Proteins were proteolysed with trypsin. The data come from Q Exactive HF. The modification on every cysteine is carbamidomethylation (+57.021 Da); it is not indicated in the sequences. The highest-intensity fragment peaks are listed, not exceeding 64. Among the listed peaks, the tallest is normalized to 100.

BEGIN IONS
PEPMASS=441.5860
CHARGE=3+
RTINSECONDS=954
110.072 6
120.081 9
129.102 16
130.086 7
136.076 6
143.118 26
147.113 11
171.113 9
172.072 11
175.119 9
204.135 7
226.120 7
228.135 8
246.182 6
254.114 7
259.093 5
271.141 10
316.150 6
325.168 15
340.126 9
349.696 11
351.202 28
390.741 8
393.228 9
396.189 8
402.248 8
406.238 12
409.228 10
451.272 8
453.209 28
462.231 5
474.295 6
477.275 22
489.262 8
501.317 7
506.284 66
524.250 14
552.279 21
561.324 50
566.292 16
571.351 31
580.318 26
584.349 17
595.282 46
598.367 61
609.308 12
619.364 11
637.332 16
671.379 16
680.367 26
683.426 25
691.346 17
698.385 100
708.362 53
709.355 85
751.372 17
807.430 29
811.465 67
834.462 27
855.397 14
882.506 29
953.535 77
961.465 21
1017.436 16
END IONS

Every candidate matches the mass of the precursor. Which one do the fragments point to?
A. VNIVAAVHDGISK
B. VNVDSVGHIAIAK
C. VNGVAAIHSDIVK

Answer C: VNGVAAIHSDIVK.

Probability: 99%
Peak annotations:
y6 698.385
y9 953.535
y7 811.465
y5 561.324
y8 882.506
internal-IHSD 453.209
y6-H2O 680.367
b12-NH3^2 580.318
y9^2 477.275
y1-H2O 129.102
y7^2 406.238
y1 147.113
y6^2 349.696
b3 271.141
internal-HSD 340.126
internal-AAIH 393.228
internal-GVA 228.135
b3-NH3 254.114
y1-NH3 130.086
internal-SDI 316.150
H immonium 110.072
y4 474.295
y2 246.182